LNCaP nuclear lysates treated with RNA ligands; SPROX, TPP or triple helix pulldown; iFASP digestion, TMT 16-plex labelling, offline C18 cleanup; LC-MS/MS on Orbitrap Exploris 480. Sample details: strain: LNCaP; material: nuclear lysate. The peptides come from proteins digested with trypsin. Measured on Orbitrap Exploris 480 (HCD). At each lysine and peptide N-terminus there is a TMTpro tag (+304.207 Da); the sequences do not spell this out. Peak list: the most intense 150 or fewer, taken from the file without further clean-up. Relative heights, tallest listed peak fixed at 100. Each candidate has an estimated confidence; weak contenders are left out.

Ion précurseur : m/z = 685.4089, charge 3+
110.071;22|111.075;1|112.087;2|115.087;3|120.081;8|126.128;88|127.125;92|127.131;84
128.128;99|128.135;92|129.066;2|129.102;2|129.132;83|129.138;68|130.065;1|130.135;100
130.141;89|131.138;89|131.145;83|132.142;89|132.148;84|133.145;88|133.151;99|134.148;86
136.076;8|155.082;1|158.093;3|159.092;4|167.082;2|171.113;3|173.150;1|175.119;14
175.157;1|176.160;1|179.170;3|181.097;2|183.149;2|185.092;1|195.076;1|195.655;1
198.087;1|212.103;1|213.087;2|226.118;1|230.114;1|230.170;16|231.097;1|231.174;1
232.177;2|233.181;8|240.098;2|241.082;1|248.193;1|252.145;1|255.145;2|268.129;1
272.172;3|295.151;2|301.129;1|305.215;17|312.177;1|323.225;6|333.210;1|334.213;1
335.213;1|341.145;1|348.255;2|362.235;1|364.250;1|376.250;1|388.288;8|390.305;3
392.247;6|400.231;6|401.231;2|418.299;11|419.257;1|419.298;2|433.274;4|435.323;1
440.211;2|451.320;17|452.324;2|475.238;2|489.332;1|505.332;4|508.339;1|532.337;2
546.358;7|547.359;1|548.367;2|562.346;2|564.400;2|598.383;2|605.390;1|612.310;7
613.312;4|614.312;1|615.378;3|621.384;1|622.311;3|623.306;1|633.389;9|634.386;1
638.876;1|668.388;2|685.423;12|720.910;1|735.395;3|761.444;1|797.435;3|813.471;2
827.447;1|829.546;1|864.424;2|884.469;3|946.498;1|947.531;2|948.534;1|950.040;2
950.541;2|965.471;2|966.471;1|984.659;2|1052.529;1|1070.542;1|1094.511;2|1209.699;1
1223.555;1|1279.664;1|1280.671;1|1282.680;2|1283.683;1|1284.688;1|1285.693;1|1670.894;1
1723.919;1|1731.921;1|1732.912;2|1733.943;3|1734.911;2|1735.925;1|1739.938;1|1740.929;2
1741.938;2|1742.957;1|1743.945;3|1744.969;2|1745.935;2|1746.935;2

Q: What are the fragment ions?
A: y1 = 451.320 | y3 = 984.659 | b1 = 392.247 | b2 = 505.332 | b3 = 668.388 | b4 = 797.435 | b5 = 884.469 | b6 = 1070.542 | b6-H2O = 1052.529 | a1 = 364.250 | imm(Y) = 136.076 | imm(W) = 159.092 | cleaved tag = 305.215 | reporter = 126.128 | reporter = 127.125 | reporter = 127.131 | reporter = 128.128 | reporter = 128.135 | reporter = 129.132 | reporter = 129.138 | reporter = 130.135 | reporter = 130.141 | reporter = 131.138 | reporter = 131.145 | reporter = 132.142 | reporter = 132.148 | reporter = 133.145 | reporter = 133.151 | reporter = 134.148 | y1 isotope = 452.324

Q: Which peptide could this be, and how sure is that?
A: SLYESWTKK (99%)

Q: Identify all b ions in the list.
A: b1, b2, b3, b4, b5 and b6.

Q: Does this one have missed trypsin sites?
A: The count is 1, after K8.

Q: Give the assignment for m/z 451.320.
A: The m/z 451.320 peak is y1, meaning the last residue (K), charge 1+.

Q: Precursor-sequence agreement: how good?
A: The calculated m/z comes out at 685.4083, for an error of +0.9 ppm.